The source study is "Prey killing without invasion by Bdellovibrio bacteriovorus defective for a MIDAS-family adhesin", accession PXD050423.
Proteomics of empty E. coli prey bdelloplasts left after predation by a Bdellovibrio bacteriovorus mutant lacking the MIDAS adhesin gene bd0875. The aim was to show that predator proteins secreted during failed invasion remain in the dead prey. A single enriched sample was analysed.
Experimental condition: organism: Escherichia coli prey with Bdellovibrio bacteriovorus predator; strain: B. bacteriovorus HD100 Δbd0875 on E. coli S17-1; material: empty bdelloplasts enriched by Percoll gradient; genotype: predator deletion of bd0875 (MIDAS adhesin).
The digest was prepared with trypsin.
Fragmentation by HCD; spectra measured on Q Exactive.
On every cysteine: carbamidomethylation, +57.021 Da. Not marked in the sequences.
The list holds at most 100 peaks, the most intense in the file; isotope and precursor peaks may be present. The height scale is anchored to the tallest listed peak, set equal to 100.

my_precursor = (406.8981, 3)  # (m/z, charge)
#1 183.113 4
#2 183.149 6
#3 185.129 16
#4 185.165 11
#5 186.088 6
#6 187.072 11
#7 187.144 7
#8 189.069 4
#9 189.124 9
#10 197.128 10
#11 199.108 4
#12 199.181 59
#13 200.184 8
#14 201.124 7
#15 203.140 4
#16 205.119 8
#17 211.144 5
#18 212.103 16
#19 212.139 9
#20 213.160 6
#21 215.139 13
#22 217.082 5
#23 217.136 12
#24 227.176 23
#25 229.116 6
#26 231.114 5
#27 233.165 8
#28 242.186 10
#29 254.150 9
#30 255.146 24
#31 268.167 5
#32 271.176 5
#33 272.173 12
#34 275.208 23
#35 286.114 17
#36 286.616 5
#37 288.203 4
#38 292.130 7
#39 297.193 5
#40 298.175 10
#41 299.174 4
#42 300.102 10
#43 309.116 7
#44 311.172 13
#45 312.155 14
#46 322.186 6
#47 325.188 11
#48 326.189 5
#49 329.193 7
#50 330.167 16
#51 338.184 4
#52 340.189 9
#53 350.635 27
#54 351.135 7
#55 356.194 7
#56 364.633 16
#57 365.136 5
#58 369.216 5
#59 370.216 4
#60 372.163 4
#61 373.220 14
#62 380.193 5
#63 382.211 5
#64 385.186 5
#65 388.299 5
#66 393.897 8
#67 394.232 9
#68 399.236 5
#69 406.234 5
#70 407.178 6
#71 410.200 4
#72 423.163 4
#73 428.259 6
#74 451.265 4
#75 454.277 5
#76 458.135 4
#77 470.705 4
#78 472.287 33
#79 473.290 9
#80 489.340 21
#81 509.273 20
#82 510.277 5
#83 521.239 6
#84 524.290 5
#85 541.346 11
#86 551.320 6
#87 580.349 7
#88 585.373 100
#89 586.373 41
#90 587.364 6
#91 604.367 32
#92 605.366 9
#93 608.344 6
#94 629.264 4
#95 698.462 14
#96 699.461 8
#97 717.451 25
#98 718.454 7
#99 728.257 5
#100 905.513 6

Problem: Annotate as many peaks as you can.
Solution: 275.21 y2, 489.34 y4, 604.37 y5, 717.45 y6, 905.51 y8, 185.13 b2, 509.27 y9-17^2, 605.37 y5 13C, 718.45 y6 13C

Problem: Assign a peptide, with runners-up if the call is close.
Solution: ALEGMLDTLKK, 99%

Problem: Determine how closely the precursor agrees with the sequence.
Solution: The calculated value is m/z 406.8969, and the resulting error is +2.9 ppm.

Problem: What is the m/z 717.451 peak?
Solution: m/z: 717.451 | Ion: y6 | Description: the last 6 residues (LDTLKK), charge 1+